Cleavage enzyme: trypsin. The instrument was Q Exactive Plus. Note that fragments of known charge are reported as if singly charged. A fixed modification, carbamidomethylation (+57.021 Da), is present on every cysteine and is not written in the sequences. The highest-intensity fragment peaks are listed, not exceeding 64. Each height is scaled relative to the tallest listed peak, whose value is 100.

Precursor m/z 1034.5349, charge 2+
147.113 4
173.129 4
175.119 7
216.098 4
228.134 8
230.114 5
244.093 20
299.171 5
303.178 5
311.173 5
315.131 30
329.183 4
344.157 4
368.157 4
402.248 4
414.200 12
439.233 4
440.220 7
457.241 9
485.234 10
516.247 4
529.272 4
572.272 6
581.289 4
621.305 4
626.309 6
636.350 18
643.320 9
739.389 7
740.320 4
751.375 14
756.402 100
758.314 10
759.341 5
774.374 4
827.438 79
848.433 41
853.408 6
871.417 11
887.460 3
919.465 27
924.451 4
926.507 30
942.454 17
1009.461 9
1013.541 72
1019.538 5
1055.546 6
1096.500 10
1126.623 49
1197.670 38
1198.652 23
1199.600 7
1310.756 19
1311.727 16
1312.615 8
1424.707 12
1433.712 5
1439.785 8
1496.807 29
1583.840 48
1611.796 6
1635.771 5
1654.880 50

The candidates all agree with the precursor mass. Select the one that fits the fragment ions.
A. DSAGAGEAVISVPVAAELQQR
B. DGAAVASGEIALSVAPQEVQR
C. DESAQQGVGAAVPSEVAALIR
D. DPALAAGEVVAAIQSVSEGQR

B
The matched b and y ions number 5 for A, 22 for B, 1 for C and 2 for D.

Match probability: 0.99
Interpreted peaks:
y1	175.119
a3	216.098
internal VQ	228.134
b3	244.093
internal GAAV	299.171
y2	303.178
b4	315.131
internal AVAS	329.183
y3	402.248
b5	414.200
a6	457.241
b6	485.234
b7	572.272
b9-18	740.320
y6	756.402
y7	827.438
b10-18	853.408
b10	871.417
b11-18	924.451
y8	926.507
b11	942.454
y9	1013.541
b12	1055.546
y10	1126.623
y11	1197.670
y12	1310.756
y13	1439.785
y14	1496.807
y15	1583.840
y16	1654.880